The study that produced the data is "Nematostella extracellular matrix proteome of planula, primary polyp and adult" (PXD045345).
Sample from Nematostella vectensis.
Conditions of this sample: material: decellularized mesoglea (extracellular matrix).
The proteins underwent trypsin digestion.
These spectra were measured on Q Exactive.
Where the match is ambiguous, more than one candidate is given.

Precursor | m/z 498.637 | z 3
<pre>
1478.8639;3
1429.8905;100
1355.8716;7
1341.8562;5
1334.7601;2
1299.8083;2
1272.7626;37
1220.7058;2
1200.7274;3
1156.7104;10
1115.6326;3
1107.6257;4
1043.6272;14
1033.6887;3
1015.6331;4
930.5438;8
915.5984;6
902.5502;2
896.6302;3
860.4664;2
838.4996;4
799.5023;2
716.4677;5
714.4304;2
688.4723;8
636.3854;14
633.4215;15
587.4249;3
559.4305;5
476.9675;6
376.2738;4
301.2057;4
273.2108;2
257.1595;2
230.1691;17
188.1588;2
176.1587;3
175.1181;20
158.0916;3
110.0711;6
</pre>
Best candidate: [TMT6plex]-K[TMT6plex]EM[Oxidation]MIIVR
Estimated confidence: 55%
Close rivals: [TMT6plex]-K[TMT6plex]EMM[Oxidation]IIVR - 45%
Same sequence; the site is what is uncertain.
Source protein: Uncharacterized protein (NEMVEDRAFT_v1g238064, A7RGF1) | Protein positions: 191-198 | Protein's organism: Nematostella vectensis
Ion assignments (top candidate): 175.1181 = y1; 230.1691 = cleaved tag; 1043.6272 = b5-CH4SO; 1156.7104 = b6-CH4SO; 688.4723 = a2; 930.5438 = b4-CH4SO; 716.4677 = b2; 559.4305 = a1; 1107.6257 = b5; 158.0916 = y1-NH3; 587.4249 = b1; 257.1595 = y2-NH3; 799.5023 = b3-CH4SO; 714.4304 = y6-CH4SO; 1220.7058 = b6